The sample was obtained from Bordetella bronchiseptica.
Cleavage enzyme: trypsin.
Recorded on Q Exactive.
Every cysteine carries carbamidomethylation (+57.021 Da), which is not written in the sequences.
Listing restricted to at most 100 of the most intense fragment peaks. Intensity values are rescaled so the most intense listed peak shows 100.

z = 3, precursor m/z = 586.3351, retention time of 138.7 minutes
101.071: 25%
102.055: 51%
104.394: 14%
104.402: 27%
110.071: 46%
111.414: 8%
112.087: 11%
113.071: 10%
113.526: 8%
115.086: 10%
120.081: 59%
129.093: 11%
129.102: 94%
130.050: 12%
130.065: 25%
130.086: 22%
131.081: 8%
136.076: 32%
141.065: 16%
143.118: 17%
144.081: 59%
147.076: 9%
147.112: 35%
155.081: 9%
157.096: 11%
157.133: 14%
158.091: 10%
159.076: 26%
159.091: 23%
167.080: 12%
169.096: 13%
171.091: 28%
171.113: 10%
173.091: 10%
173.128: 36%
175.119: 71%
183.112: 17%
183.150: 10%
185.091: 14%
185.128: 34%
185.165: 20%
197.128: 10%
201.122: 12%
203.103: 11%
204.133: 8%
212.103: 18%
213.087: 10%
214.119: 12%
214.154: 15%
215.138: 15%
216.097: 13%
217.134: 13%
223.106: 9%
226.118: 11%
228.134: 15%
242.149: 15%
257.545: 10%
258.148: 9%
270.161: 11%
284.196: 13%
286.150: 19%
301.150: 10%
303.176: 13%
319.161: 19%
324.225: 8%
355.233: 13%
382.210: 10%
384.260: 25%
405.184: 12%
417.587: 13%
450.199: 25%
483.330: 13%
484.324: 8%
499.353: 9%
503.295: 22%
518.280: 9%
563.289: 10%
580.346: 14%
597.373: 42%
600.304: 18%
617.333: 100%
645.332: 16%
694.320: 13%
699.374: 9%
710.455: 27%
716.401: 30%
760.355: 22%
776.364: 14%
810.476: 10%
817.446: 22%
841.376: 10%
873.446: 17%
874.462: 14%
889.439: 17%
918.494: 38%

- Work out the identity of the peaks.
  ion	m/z
y1 +R	175.119
y2 +Q	303.176
y4 +SI	503.295
y5 +N	617.333
y6 +V	716.401
y7 +T	817.446
y8 +T	918.494
b4	384.260
b5 +V	483.330
b6 +N	597.373
b7 +I	710.455
y1-NH3	158.091
y2-NH3	286.150
y5-NH3	600.304
y6-NH3	699.374
b2-NH3	169.096
b6-NH3	580.346
int VNS	301.150
int GVVV	355.233
Imm-Q	101.071
Imm-E	102.055
Imm-R-NH3	112.087

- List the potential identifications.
  KGVVVNIETTVNSIQR, probability 0.99
Likely co-fragmented peptide: GTATFMIMGDK, charge 2, m/z 586.28; its peaks: y1 147.112, b2 159.076, y3 319.161, y4 450.199, y5 563.289, y6 694.320